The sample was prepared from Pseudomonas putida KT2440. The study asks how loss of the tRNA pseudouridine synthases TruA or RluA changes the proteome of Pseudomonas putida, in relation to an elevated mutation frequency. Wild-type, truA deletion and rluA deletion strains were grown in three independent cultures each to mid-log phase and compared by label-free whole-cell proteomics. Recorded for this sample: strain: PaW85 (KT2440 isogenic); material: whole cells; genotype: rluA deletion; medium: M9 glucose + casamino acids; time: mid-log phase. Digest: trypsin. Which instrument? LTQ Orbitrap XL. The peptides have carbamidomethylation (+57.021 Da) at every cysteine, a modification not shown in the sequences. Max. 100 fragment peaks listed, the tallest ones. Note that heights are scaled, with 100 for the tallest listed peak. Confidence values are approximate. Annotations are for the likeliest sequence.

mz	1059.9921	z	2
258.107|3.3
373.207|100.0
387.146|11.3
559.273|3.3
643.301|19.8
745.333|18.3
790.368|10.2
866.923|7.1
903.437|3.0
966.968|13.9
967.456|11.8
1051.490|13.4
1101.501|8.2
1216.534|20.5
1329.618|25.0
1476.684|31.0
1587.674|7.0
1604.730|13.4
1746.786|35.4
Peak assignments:
* 373.207 = y3 +PEK
* 559.273 = y5 +AD
* 745.333 = y7 +GE
* 1101.501 = y10 +NLE
* 1216.534 = y11 +D
* 1329.618 = y12 +L
* 1476.684 = y13 +F
* 1604.730 = y14 +Q
* 866.923 = y15(2+) +K
* 966.968 = y17(2+) +AE
* 258.107 = b3 +ADA
* 387.146 = b4 +E
* 643.301 = b6 +KQ
* 790.368 = b7 +F
* 1746.786 = b16
* 1051.490 = precursor-NH3(2+)
Shortlist:
  ADAEKQFLDNLEGEADPEK	99%
Molecular formula: C90H139N23O36; Calculated mass: 2117.9753 Da; Precursor error: -2.7 ppm; Share of listed intensity explained: 94%; Bond coverage: 11 of 18; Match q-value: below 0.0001; From protein: GMP synthase [glutamine-hydrolyzing] (guaA, Q88P21); Location: 288-306; Measured neutral mass: 2117.970 Da; Order not fixed by the main ion series: A1-D2, N10-E12, G13-E14, A15-D16, P17-K19